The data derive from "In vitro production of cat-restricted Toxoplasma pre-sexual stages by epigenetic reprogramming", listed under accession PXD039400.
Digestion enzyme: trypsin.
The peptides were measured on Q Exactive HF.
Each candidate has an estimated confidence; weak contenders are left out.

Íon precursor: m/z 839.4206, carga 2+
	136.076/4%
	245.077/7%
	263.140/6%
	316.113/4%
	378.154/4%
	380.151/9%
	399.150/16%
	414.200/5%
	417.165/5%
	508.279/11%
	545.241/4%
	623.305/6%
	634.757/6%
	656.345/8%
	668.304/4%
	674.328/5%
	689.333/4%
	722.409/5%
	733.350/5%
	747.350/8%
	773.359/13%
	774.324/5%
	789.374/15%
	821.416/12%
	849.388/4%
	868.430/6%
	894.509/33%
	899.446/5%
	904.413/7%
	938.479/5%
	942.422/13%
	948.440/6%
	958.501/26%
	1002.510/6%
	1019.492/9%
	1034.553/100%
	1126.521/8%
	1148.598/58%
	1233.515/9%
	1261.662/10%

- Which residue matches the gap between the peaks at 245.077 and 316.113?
  Measured gap 71.036 versus residue mass 71.037: a match to alanine (A).

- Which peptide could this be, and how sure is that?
  N[+0.9840]EATINPTNTLFDVK
Match confidence: firm, 98%

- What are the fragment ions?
  508.279  y4
722.409  y6 +TL
1034.553  y9 +PTN
1148.598  y10 +N
1261.662  y11 +I
245.077  b2 +N[+0.9840]E
316.113  b3 +A
417.165  b4 +T
399.150  b4-H2O
414.200  internal PTNT

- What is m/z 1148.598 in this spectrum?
  The peak at m/z 1148.598 is assigned to y10, which represents the last 10 residues (NPTNTLFDVK), charge 1+.

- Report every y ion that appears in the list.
  y4, y6, y9, y10 and y11.

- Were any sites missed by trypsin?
  No, none.

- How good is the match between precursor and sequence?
  We calculate m/z 839.4201, so the error is +0.5 ppm.